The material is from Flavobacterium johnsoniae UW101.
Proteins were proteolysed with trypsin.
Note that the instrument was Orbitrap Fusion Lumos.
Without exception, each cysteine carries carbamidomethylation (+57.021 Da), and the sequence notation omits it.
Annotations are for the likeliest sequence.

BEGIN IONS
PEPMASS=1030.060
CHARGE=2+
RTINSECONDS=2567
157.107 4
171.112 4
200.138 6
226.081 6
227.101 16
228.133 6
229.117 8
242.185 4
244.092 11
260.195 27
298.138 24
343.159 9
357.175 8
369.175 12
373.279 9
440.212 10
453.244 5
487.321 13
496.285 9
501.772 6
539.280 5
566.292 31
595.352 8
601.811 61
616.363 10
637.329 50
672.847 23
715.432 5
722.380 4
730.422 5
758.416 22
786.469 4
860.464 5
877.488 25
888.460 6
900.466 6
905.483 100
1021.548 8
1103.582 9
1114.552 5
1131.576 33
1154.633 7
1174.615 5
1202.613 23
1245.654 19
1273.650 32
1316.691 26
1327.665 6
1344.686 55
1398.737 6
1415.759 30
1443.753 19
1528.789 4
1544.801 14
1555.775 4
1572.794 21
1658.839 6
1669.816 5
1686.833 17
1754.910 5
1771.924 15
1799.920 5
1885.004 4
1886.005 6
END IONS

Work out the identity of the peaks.
260.195: y_2+, 373.279: y_3+, 487.321: y_4+, 616.363: y_5+, 715.432: y_6+, 786.469: y_7+, 1154.633: y_11+, 496.285: b_4+, 595.352: b_5+, 758.416: b_6+, 905.483: b_7+, 1131.576: b_9+, 566.292: b_9++, 1202.613: b_10+, 601.811: b_10++, 1273.650: b_11+, 637.329: b_11++, 1344.686: b_12+, 672.847: b_12++, 1443.753: b_13+, 722.380: b_13++, 1572.794: b_14+, 1686.833: b_15+, 1799.920: b_16+, 900.466: b_16++, 242.185: y_2-H2O+, 1885.004: y_17-H2O+, 888.460: b_7-NH3+, 1114.552: b_9-NH3+, 1327.665: b_12-NH3+, 1555.775: b_14-NH3+, 1669.816: b_15-NH3+, 730.422: a_6+, 877.488: a_7+, 1103.582: a_9+, 1174.615: a_10+, 1245.654: a_11+, 1316.691: a_12+, 1415.759: a_13+, 1544.801: a_14+, 1658.839: a_15+, 1771.924: a_16+, 1021.548: precursor-NH3++, 171.112: internal-AV, 200.138: internal-NL-CO, 226.081: internal-EN-H2O, 227.101: internal-PE, 228.133: internal-NL, 229.117: internal-EV, 244.092: internal-EN, 298.138: internal-PEA, 343.159: internal-VEN, 357.175: internal-ENL, 369.175: internal-PEAA, 440.212: internal-PEAAA, 539.280: internal-PEAAAV, 1886.005: y_17-H2O+ M+1

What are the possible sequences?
{"RPIEVYFPEAAAVENLLK": "99%"}

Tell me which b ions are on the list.
b4, b5, b6, b7, b9, b10, b11, b12, b13, b14, b15 and b16.

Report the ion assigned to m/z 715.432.
Peak at m/z 715.432, assigned y_6+: the last 6 residues (VENLLK), charge 1+.

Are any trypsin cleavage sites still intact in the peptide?
No.